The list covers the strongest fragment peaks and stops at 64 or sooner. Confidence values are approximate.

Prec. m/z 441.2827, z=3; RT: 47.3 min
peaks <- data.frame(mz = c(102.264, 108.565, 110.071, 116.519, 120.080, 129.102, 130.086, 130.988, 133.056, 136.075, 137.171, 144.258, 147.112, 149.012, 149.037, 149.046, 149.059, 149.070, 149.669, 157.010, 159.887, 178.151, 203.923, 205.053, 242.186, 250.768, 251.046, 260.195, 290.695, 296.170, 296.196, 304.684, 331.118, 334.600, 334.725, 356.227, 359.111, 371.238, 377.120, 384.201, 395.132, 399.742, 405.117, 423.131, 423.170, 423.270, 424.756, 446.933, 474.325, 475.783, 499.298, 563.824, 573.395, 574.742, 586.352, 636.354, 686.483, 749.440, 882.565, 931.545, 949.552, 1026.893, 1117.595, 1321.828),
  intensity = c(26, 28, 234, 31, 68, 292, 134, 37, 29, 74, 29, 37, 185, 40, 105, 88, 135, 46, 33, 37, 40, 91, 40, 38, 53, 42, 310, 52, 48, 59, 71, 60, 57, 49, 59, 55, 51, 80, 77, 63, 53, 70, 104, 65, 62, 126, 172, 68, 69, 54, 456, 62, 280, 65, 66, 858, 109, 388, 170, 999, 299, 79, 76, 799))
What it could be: {"RTLQHIVTLLK": 0.99}
Mods: none; Calculated mass: 1320.8242 Da; Error: +1.6 ppm; Bond coverage: 8 of 10; Protein match: Conserved oligomeric Golgi complex subunit 7 (COG7, P83436); Organism: Homo sapiens
Fragment matches:
mz,ion
147.112,y1
260.195,y2
474.325,y4
573.395,y5
686.483,y6
371.238,b3
499.298,b4
636.354,b5
749.440,b6
424.756,b7(2+)
949.552,b8
129.102,y1-H2O
130.086,y1-NH3
242.186,y2-H2O
931.545,b8-H2O
1321.828,precursor
110.071,immonium H

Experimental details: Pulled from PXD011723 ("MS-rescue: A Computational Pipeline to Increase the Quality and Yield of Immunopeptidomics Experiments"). The sample analysed here came from Homo sapiens. Proteolytic digestion was not part of the sample preparation. Spectra from Orbitrap Fusion Lumos.